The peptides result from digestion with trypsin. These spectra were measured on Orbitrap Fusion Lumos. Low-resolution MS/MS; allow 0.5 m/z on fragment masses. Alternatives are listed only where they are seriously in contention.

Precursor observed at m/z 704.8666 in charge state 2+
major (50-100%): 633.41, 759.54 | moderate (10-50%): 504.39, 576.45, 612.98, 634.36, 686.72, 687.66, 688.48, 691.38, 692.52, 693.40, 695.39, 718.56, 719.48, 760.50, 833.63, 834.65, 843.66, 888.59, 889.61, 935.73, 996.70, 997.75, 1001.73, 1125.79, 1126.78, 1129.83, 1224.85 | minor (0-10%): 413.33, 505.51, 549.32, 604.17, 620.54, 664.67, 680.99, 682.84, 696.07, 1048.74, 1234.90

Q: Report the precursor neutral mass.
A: The neutral mass is 1407.719 Da, from (m/z − 1.00728) × 2.

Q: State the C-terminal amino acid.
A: Arginine (R).

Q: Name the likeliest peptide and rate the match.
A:
* ALVEYDPFLWR 99%

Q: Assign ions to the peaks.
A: {"b4": 413.33, "b5": 576.45, "y9-H2O^2+": 604.17, "y9^2+": 612.98, "b6": 691.38, "parent-H2O^2+": 696.07, "y5": 718.56, "y5 M+1": 719.48, "y6": 833.63, "y6 M+1": 834.65, "b8": 935.73, "y7": 996.70, "y7 M+1": 997.75, "b9": 1048.74, "y8": 1125.79, "y8 M+1": 1126.78, "y9": 1224.85, "b10": 1234.90}

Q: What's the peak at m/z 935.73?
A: The signal at m/z 935.73 corresponds to b8, namely the first 8 residues (ALVEYDPF), charge 1+.

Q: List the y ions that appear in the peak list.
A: y5, y6, y7, y8 and y9.

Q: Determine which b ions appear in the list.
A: b4, b5, b6, b8, b9 and b10.

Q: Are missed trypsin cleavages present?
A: Missed sites: 0.